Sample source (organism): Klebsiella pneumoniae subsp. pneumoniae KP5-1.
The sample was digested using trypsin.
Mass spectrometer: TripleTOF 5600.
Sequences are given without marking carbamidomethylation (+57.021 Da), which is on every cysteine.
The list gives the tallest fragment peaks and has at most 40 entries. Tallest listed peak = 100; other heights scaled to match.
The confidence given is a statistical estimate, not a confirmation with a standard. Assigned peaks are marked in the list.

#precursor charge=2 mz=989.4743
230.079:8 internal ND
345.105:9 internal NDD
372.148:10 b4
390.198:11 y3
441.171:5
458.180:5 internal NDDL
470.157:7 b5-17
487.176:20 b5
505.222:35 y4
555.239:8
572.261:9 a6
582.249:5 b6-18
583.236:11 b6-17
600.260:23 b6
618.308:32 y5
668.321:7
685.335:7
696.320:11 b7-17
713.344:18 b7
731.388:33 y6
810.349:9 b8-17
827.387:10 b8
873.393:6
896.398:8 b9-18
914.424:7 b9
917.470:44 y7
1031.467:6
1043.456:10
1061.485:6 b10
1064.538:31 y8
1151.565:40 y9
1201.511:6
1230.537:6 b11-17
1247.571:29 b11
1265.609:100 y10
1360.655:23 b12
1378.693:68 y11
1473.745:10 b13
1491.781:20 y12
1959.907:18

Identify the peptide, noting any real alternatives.
AANDDLLNSFWLLDNEK - 99%

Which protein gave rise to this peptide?
Autonomous glycyl radical cofactor (grcA, A0A5D6SHG8), residues 10 to 26 (shared; other genes: 1).

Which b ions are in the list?
b4, b5, b6, b7, b8, b9, b10, b11, b12 and b13.

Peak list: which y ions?
y3, y4, y5, y6, y7, y8, y9, y10, y11 and y12.

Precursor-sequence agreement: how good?
m/z calculated: 989.4813. Resulting error: -7.0 ppm.